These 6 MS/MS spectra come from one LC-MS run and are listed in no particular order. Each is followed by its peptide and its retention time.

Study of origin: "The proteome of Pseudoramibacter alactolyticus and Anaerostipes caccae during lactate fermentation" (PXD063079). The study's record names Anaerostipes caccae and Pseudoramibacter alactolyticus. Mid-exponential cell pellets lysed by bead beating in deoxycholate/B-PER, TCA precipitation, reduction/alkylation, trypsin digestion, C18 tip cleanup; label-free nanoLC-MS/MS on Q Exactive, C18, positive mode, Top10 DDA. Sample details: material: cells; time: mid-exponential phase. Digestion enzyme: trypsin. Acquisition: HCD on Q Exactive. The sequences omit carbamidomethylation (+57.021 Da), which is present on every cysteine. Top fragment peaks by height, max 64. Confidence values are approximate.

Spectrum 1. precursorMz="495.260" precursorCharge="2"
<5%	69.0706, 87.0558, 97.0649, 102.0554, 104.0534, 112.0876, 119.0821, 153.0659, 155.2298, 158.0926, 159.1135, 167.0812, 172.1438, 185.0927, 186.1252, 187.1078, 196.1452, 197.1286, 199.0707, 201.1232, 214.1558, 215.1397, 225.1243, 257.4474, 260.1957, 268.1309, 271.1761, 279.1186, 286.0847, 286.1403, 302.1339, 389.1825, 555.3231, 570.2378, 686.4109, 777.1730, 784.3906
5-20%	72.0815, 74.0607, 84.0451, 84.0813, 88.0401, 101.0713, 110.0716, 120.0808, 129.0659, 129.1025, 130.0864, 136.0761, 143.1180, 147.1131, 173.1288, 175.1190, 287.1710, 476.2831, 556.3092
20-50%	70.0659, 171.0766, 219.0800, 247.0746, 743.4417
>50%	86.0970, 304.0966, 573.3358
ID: DMGLPSTLR
P(correct): 0.99
Fragment annotation: 175.1190 -> y1; 476.2831 -> y4; 573.3358 -> y5; 287.1710 -> y5²⁺; 743.4417 -> y7; 247.0746 -> b2; 304.0966 -> b3; 158.0926 -> y1-NH3; 271.1761 -> y2-NH3; 555.3231 -> y5-H2O; 556.3092 -> y5-NH3; 286.0847 -> b3-H2O; 88.0401 -> a1; 219.0800 -> a2; 167.0812 -> int(PS-H2O); 185.0927 -> int(PS); 197.1286 -> int(TL-H2O); 215.1397 -> int(TL); 268.1309 -> int(PST-H2O); 286.1403 -> int(PST); 70.0659 -> imm P; 74.0607 -> imm T; 86.0970 -> imm L/I; 104.0534 -> imm M; 112.0876 -> imm R-NH3
RT: 29.4 min

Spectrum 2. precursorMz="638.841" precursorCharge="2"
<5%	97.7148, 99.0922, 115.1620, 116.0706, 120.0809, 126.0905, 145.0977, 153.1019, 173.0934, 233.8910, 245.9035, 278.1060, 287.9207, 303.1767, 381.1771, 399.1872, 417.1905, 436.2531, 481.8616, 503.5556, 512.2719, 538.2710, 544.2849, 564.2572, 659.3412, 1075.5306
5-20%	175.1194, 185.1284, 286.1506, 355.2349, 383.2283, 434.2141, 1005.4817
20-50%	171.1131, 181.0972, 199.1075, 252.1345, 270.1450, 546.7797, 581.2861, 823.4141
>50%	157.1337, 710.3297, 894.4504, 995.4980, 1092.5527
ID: AIPTAIEFMQR
P(correct): 0.99
Fragment annotation: 175.1194 -> y1; 303.1767 -> y2; 434.2141 -> y3; 581.2861 -> y4; 710.3297 -> y5; 823.4141 -> y6; 894.4504 -> y7; 995.4980 -> y8; 1092.5527 -> y9; 546.7797 -> y9²⁺; 185.1284 -> b2; 383.2283 -> b4; 286.1506 -> y2-NH3; 417.1905 -> y3-NH3; 564.2572 -> y4-NH3; 1075.5306 -> y9-NH3; 538.2710 -> y9-NH3²⁺; 436.2531 -> b5-H2O; 157.1337 -> a2; 355.2349 -> a4; 145.0977 -> int(TA-CO); 171.1131 -> int(PT-CO); 173.0934 -> int(TA); 181.0972 -> int(PT-H2O); 199.1075 -> int(PT); 252.1345 -> int(PTA-H2O); 270.1450 -> int(PTA); 512.2719 -> int(PTAIE); 659.3412 -> int(PTAIEF); 120.0809 -> imm F
RT: 42.6 min

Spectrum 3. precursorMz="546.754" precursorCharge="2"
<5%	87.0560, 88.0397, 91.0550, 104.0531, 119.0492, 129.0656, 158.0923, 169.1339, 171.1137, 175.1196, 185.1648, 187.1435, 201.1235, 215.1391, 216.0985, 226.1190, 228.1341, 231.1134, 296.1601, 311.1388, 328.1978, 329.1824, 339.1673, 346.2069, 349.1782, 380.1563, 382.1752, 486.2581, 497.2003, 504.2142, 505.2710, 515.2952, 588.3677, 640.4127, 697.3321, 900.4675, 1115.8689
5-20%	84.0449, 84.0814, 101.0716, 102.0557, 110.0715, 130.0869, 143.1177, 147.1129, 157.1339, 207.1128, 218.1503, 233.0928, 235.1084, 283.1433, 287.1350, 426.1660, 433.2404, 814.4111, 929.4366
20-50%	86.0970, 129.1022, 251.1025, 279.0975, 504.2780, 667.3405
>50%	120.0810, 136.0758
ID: YDFYASQAK
P(correct): 0.99
Fragment annotation: 147.1129 -> y1; 218.1503 -> y2; 346.2069 -> y3; 433.2404 -> y4; 504.2780 -> y5; 667.3405 -> y6; 814.4111 -> y7; 929.4366 -> y8; 279.0975 -> b2; 426.1660 -> b3; 129.1022 -> y1-H2O; 130.0869 -> y1-NH3; 201.1235 -> y2-NH3; 328.1978 -> y3-H2O; 329.1824 -> y3-NH3; 251.1025 -> a2; 207.1128 -> int(YA-CO); 216.0985 -> int(SQ); 235.1084 -> int(YA); 283.1433 -> int(FY-CO); 287.1350 -> int(ASQ); 311.1388 -> int(FY); 382.1752 -> int(FYA); 497.2003 -> int(DFYA); 84.0449 -> imm Q-NH3; 84.0814 -> imm K-NH3; 88.0397 -> imm D; 101.0716 -> imm Q; 120.0810 -> imm F; 136.0758 -> imm Y
RT: 20.8 min

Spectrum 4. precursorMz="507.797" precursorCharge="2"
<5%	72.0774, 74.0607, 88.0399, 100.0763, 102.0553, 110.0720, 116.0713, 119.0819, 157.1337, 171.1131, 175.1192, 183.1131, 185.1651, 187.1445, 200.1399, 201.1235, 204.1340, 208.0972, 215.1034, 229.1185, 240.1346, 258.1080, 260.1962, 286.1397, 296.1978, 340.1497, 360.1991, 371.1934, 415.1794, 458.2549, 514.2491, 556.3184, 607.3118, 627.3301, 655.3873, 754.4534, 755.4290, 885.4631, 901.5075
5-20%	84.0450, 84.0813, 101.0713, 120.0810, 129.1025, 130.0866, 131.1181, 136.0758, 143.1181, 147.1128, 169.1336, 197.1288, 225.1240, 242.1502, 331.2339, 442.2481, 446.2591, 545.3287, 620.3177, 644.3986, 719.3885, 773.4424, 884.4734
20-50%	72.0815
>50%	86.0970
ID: IQEVVDALK
P(correct): 0.99
Fragment annotation: 147.1128 -> y1; 260.1962 -> y2; 331.2339 -> y3; 446.2591 -> y4; 545.3287 -> y5; 644.3986 -> y6; 773.4424 -> y7; 901.5075 -> y8; 242.1502 -> b2; 371.1934 -> b3; 129.1025 -> y1-H2O; 130.0866 -> y1-NH3; 755.4290 -> y7-H2O; 884.4734 -> y8-NH3; 442.2481 -> y8-H2O²⁺; 225.1240 -> b2-NH3; 201.1235 -> int(EV-CO); 215.1034 -> int(VD); 229.1185 -> int(EV); 258.1080 -> int(QE); 286.1397 -> int(VDA); 72.0815 -> imm V; 84.0450 -> imm E-H2O; 84.0813 -> imm K-NH3; 86.0970 -> imm L/I; 88.0399 -> imm D; 101.0713 -> imm Q; 102.0553 -> imm E
RT: 25.1 min

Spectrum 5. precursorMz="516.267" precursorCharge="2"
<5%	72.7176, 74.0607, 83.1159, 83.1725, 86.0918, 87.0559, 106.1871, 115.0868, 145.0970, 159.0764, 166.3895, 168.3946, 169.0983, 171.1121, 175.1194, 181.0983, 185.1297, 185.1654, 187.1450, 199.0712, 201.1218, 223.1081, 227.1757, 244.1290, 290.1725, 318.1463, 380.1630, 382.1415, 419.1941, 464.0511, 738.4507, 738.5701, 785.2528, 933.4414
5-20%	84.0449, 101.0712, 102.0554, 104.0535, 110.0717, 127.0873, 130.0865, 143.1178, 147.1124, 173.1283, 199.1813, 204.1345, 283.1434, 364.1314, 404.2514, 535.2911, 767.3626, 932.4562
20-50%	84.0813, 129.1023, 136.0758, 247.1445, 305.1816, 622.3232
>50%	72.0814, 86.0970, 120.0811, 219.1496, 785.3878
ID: VFYSMVTGK
P(correct): 0.99
Fragment annotation: 147.1124 -> y1; 204.1345 -> y2; 305.1816 -> y3; 404.2514 -> y4; 535.2911 -> y5; 622.3232 -> y6; 785.3878 -> y7; 932.4562 -> y8; 247.1445 -> b2; 129.1023 -> y1-H2O; 130.0865 -> y1-NH3; 219.1496 -> a2; 159.0764 -> int(TG); 173.1283 -> int(VT-CO); 201.1218 -> int(VT); 318.1463 -> int(SMV); 364.1314 -> int(YSM-H2O); 382.1415 -> int(YSM); 419.1941 -> int(SMVT); 72.0814 -> imm V; 74.0607 -> imm T; 84.0813 -> imm K-NH3; 104.0535 -> imm M; 120.0811 -> imm F; 136.0758 -> imm Y
RT: 27.1 min

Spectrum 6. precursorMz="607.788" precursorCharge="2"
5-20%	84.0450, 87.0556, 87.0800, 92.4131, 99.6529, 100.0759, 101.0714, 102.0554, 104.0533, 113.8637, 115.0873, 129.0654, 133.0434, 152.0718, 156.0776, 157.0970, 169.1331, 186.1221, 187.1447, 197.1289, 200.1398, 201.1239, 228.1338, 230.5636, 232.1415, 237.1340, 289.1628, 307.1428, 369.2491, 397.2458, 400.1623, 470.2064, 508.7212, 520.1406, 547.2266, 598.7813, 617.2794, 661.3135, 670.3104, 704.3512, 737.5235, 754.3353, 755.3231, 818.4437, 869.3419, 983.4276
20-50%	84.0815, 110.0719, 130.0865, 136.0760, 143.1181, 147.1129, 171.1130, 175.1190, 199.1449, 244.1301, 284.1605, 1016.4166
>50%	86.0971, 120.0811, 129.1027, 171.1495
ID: VVFDHFYCK
P(correct): 0.99
Fragment annotation: 147.1129 -> y1; 307.1428 -> y2; 470.2064 -> y3; 617.2794 -> y4; 754.3353 -> y5; 1016.4166 -> y7; 508.7212 -> y7²⁺; 199.1449 -> b2; 129.1027 -> y1-H2O; 130.0865 -> y1-NH3; 171.1495 -> a2; 598.7813 -> prec-H2O²⁺; 400.1623 -> int(FDH); 547.2266 -> int(FDHF); 84.0815 -> imm K-NH3; 110.0719 -> imm H; 120.0811 -> imm F; 133.0434 -> imm C(cam); 136.0760 -> imm Y
RT: 26.3 min